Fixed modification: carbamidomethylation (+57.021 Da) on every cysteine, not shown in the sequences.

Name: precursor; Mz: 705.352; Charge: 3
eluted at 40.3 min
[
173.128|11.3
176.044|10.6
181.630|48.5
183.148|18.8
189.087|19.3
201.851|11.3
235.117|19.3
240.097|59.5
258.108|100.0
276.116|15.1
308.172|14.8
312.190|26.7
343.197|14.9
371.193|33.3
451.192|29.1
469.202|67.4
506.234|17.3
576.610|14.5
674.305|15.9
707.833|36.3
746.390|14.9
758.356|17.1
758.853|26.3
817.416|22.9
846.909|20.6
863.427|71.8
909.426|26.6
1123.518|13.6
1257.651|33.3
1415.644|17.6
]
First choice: STSIPITPGHVDPETLPHTD
P(correct): 0.90
Calculated monoisotopic mass: 2113.0328 Da | Intensity explained: 61% | Bonds covered: 8 of 19 | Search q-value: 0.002 | From protein: Sphingoid long-chain base transporter RSB1 (RSB1, Q08417) | Organism: Saccharomyces cerevisiae | Residues the ladder does not order: S1-T2, P5-I6, P8-H10, V11-D12, P13-L16, P17-D20
Assigned peaks: [(189.087, "b_2"), (235.117, "PH internal"), (258.108, "b_3-H2O"), (276.116, "b_3"), (312.190, "PIT internal"), (371.193, "b_4-H2O"), (451.192, "y_4-H2O"), (469.202, "y_4"), (506.234, "PGHVD internal"), (707.833, "y_13(2+)"), (758.356, "y_14(2+)"), (758.853, "y_14(2+) isotope"), (863.427, "y_16(2+)"), (909.426, "y_8"), (1123.518, "y_10")]

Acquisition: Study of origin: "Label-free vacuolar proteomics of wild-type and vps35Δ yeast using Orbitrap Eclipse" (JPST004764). Source organism: Saccharomyces cerevisiae. Recorded for this sample: strain: BY4741; material: isolated vacuoles; genotype: vps35 deletion; time: stationary phase. Proteolysis: trypsin. Mass spectrometer Orbitrap Eclipse, fragmentation HCD.